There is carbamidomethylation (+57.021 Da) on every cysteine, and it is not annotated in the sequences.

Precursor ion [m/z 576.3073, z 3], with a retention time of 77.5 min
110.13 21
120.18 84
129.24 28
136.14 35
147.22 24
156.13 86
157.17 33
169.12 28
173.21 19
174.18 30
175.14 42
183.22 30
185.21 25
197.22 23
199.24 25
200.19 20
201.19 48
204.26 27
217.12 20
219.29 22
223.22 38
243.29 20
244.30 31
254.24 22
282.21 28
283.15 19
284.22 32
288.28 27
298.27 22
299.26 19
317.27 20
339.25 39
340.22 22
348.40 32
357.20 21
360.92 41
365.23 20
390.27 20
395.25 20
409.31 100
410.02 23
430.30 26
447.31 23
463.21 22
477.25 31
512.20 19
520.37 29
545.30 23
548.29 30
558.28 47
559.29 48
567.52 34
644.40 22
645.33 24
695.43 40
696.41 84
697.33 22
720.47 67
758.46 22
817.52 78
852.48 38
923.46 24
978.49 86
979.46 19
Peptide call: FAQDMGFLPPVVHIR (0.90)
Theoretical neutral mass: 1725.9025 Da
Precursor error: -1.4 ppm
Bonds covered: 5 of 14
Precursor neutral mass: 1725.900 Da
Residues whose order the peaks leave open: F1-A2, Q3-L8, P10-H13
Peak labels: 110.13 = Imm-H, 120.18 = Imm-F, 175.14 = y1, 219.29 = b2, 288.28 = y2, 360.92 = y6(2+), 390.27 = b7-H2O(2+), 409.31 = y7(2+), 720.47 = y6, 817.52 = y7

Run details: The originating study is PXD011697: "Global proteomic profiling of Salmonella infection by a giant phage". Organism: Salmonella phage SPN3US. Sample details: material: cells; medium: M9CA medium with glucose. Proteolytic enzyme: trypsin. The mass spectrometer used for acquisition was Orbitrap Fusion Lumos. Expect fragment mass errors of up to 0.5 m/z.